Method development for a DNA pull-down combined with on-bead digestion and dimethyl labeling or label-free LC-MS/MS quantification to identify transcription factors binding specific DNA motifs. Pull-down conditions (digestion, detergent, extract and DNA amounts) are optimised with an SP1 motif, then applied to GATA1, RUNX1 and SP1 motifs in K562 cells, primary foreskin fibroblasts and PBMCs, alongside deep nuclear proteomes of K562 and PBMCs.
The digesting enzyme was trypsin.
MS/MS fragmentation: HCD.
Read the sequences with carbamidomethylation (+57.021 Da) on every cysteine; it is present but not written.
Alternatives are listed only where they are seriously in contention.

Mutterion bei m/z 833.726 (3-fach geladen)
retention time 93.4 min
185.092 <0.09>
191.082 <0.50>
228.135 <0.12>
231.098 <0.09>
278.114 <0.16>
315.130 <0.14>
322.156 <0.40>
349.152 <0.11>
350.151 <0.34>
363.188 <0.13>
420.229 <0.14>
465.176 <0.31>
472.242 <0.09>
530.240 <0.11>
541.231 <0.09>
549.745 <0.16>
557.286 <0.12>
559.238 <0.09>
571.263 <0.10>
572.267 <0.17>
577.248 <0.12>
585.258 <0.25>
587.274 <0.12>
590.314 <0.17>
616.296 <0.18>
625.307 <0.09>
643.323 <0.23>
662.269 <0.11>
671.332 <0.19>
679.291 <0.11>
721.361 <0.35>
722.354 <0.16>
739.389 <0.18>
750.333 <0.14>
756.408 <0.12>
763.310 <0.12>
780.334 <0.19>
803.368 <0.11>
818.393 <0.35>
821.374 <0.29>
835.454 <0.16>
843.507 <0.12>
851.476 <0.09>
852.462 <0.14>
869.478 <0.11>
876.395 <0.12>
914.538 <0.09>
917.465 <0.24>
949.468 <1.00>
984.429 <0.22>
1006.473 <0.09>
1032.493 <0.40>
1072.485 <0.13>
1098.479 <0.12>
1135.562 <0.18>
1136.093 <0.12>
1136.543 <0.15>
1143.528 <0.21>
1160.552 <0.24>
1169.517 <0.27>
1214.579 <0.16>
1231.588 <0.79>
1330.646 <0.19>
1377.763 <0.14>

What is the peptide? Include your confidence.
1. LDKDDYAYNAVAQDVFNHSWK, probability 0.99

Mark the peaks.
internal YN at 278.114; internal AQD at 315.130; internal AYN at 349.152; y3 at 420.229; b4 at 472.242; b9-NH3^2 at 541.231; b9^2 at 549.745; y4 at 557.286; y9-NH3^2 at 572.267; b10^2 at 585.258; b5 at 587.274; y10^2 at 616.296; y5 at 671.332; b6 at 750.333; b7-H2O at 803.368; y6 at 818.393; b7 at 821.374; y7 at 917.465; b8 at 984.429; y8 at 1032.493; b9 at 1098.479; y9-NH3 at 1143.528; y9 at 1160.552; b10 at 1169.517; y10-NH3 at 1214.579; y10 at 1231.588; y11 at 1330.646

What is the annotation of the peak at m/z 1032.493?
m/z 1032.493, ion y8, the last 8 residues (DVFNHSWK), charge 1+.

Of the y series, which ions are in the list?
y3, y4, y5, y6, y7, y8, y9, y10 and y11.